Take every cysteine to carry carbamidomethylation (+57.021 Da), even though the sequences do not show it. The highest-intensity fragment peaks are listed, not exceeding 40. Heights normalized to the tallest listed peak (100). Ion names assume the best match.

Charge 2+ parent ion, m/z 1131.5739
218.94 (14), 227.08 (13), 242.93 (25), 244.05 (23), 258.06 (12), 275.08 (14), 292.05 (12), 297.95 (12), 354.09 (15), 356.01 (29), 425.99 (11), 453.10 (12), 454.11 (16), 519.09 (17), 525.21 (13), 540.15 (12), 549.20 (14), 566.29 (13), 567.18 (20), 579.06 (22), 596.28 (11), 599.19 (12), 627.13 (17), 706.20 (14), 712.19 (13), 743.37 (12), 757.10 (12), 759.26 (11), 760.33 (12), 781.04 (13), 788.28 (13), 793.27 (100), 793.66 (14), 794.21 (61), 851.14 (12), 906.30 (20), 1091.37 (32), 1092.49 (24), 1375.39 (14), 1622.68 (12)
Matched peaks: 275.08 [y2 +QK], 567.18 [y4 +EY], 793.27 [y6 +PE], 906.30 [y7 +L], 1091.37 [y9 +GQ], 1375.39 [y12 +GNL], 788.28 [b7], 258.06 [y2-NH3], 549.20 [y4-H2O], 525.21 [b5-NH3], 760.33 [a7], 1092.49 [y9 iso1]
Peptide: GIENQVFVGNLGQLPEEYQK
Confidence: 90%
Mods: none
Chemical formula: C101H156N26O33
Calculated mass: 2261.1328 Da
Precursor mass error: +0.2 ppm
Intensity explained: 38%
Cleavages seen: 7 of 19
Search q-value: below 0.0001
From protein: FeS assembly protein SufD (Tery_4357, Q10WM5)
Residues: 120-139
Observed mass: 2261.133 Da

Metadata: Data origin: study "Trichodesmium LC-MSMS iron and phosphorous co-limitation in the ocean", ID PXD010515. The origin of the sample is Trichodesmium erythraeum IMS101. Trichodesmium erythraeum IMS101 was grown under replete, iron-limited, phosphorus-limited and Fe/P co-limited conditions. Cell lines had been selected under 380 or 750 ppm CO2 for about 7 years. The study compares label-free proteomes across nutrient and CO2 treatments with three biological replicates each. Conditions of this sample: strain: IMS101. Proteolysis: trypsin. Analysis was carried out on Orbitrap Fusion. Low-resolution MS/MS; allow 0.5 m/z on fragment masses.